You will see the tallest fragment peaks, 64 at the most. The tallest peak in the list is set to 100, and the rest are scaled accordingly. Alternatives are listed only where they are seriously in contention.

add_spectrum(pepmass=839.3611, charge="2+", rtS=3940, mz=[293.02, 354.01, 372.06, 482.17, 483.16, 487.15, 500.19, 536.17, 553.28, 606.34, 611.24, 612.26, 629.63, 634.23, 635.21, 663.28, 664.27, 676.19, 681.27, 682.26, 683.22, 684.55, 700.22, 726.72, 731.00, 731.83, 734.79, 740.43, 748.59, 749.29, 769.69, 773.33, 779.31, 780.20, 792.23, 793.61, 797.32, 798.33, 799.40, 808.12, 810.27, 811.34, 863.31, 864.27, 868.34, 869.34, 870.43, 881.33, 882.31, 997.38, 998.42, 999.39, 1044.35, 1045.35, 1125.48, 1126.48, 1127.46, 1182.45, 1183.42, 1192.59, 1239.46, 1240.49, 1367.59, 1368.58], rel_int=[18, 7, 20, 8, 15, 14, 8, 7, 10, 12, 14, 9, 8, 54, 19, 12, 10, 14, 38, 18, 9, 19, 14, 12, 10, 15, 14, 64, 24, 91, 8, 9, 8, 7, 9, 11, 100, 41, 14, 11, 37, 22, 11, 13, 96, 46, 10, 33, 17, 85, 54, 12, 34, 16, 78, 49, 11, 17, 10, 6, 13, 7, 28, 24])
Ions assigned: {"553.28": "y5", "681.27": "y6", "810.27": "y7", "881.33": "y8", "1044.35": "y9", "487.15": "b4", "634.23": "b5", "797.32": "b6", "868.34": "b7", "997.38": "b8", "1125.48": "b9", "1182.45": "b10", "1239.46": "b11", "1367.59": "b12", "749.29": "b13++", "293.02": "y2-H2O", "536.17": "y5-NH3", "663.28": "y6-H2O", "792.23": "y7-H2O", "863.31": "y8-H2O", "864.27": "y8-NH3", "779.31": "b6-H2O", "606.34": "a5", "635.21": "b5 isotope", "682.26": "y6 isotope", "798.33": "b6 isotope", "811.34": "y7 isotope", "869.34": "b7 isotope", "882.31": "y8 isotope", "998.42": "b8 isotope", "1045.35": "y9 isotope", "1126.48": "b9 isotope", "1183.42": "b10 isotope", "1240.49": "b11 isotope", "1368.58": "b12 isotope"}
Candidates, best first:
* DRTNFYAEQGGQEY 0.99
Chemical formula: C72H100N20O27 | Calculated monoisotopic mass: 1676.7067 Da | Intensity explained: 74% | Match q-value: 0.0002 | Protein match: Alanine--tRNA ligase (ala1, O13914) | Location: 535-548 | Species: Schizosaccharomyces pombe | Residues whose order the peaks leave open: D1-N4

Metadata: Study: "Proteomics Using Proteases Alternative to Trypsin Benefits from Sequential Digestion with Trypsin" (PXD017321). The sample was obtained from Schizosaccharomyces pombe OY26. The sample: strain: oy26; material: whole cell lysate; extract: in-gel digest with AspN. Proteolytic enzyme: Asp-N. Mass spectrometer: LTQ Orbitrap Elite. Fragmentation method: CID. Fragment tolerance: 0.5 m/z.